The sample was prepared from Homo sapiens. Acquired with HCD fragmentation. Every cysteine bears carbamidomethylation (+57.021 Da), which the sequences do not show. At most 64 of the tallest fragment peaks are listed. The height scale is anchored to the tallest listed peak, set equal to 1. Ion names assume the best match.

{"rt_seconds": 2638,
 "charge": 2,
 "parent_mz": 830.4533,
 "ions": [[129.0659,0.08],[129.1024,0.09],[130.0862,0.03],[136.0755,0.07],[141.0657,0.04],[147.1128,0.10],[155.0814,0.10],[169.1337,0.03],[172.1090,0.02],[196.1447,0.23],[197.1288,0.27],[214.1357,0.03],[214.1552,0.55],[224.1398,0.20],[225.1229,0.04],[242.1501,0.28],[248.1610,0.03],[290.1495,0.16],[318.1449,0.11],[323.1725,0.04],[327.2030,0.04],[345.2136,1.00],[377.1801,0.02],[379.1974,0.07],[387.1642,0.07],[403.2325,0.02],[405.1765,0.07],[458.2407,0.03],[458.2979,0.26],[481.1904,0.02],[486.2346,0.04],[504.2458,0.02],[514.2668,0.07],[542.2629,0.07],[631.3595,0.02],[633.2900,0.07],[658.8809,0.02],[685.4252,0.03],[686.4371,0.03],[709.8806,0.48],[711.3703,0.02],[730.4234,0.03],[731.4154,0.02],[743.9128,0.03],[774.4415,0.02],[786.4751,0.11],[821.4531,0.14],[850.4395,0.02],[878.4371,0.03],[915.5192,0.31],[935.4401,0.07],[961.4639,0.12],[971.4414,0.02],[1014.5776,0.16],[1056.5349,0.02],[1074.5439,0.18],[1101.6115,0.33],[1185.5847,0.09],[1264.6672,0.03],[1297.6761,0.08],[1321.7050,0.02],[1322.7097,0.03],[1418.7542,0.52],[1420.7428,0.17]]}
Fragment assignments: 129.1024 = y1-H2O, 130.0862 = y1-NH3, 136.0755 = immonium Y, 147.1128 = y1, 155.0814 = int. PG, 214.1552 = a2, 224.1398 = b2-H2O, 225.1229 = b2-NH3, 242.1501 = b2, 248.1610 = y2, 318.1449 = int. PGY, 327.2030 = y3-H2O, 345.2136 = y3, 379.1974 = b4-NH3, 405.1765 = int. PGYS, 458.2979 = y4, 504.2458 = int. PGYSV, 542.2629 = b5-NH3, 633.2900 = int. PGYSVE, 685.4252 = y6, 709.8806 = y13 2+, 786.4751 = y7, 821.4531 = precursor-H2O 2+, 915.5192 = y8, 1014.5776 = y9, 1101.6115 = y10, 1185.5847 = b11-NH3, 1297.6761 = b12-H2O, 1321.7050 = y12, 1322.7097 = y12 13C, 1418.7542 = y13
Match: QLPGYSVETNILPTK
Estimated probability: 99%
PTMs: none
Formula: C75H122N18O24
Calculated mass: 1658.8879 Da
Precursor error: +2.5 ppm
Neutral mass: 1658.892 Da
Order not fixed by the main ion series: Q1-L2, G4-Y5, N10-I11